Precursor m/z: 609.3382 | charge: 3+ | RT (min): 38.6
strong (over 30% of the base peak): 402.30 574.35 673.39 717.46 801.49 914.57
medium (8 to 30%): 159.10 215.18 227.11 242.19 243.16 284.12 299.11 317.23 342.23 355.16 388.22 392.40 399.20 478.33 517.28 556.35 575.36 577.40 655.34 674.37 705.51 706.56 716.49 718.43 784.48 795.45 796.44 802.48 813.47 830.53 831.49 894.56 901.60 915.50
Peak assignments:
402.30 → y4
517.28 → y5
574.35 → y6
673.39 → y7
801.49 → y8
914.57 → y9
243.16 → b2
342.23 → b3
556.35 → b5
813.47 → b8
795.45 → b8-H2O
894.56 → b9-H2O
215.18 → a2
577.40 → b11++ or y12-H2O++
575.36 → y6 isotope
674.37 → y7 isotope
796.44 → b8-H2O isotope
802.48 → y8 isotope
915.50 → y9 isotope
Call: LEVVDVGTVIQVGDGVAR (99%)
PTMs: none
Chemical formula: C79H136N22O27
Calculated mass: 1824.9945 Da
Error: -1.0 ppm
Intensity explained: 60%
Backbone bonds with an ion: 10 of 17
Order not shown by the fragments: L1-E2, V4-D5, V6-T8, G15-R18

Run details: Recorded for this sample: organism: enrichment culture (Acetobacterium wieringae and Comamonas sp.); material: cells; medium: H2/bicarbonate minimal medium; treatment: isoprene; time: 10 days. The peptides come from proteins digested with trypsin. These are HCD spectra acquired on Orbitrap Fusion Lumos. Fragment m/z values are accurate only to about 0.5.